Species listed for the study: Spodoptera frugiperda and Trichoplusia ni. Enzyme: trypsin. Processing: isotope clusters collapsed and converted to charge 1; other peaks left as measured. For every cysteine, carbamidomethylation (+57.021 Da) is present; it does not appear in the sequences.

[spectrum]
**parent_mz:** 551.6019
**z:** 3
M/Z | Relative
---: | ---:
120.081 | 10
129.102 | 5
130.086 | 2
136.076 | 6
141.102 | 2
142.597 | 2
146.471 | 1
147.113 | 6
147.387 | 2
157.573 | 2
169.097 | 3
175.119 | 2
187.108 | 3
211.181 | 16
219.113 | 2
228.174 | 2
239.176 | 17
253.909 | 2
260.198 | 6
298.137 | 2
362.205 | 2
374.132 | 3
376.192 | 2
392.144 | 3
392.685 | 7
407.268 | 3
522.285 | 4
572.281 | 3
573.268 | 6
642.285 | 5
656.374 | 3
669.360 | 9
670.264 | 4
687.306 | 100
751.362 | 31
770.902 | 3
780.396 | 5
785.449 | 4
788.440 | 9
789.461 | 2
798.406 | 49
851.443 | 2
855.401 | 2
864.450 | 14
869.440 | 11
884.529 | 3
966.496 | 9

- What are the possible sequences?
  DVRDSNPAEFDFLK
Match probability: 0.99
Close rivals: -

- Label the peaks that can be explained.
  120.081 (F immonium), 129.102 (y1-H2O), 130.086 (y1-NH3), 141.102 (int PA-CO), 147.113 (y1), 169.097 (int PA), 187.108 (a2), 260.198 (y2), 392.144 (int EFD), 392.685 (b7^2), 407.268 (y3), 522.285 (y4), 573.268 (b5), 669.360 (y5), 687.306 (b6), 780.396 (y6-H2O), 798.406 (y6), 851.443 (y7-H2O), 855.401 (b8), 869.440 (y7), 966.496 (y8)

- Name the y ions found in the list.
  y1, y2, y3, y4, y5, y6, y7 and y8.

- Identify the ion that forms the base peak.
  That peak, m/z 687.306, is b6: the first 6 residues (DVRDSN), charge 1+.

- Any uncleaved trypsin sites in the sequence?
  Missed cleavages: 1; C-terminal to R3.

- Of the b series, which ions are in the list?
  b5, b6, b7 and b8.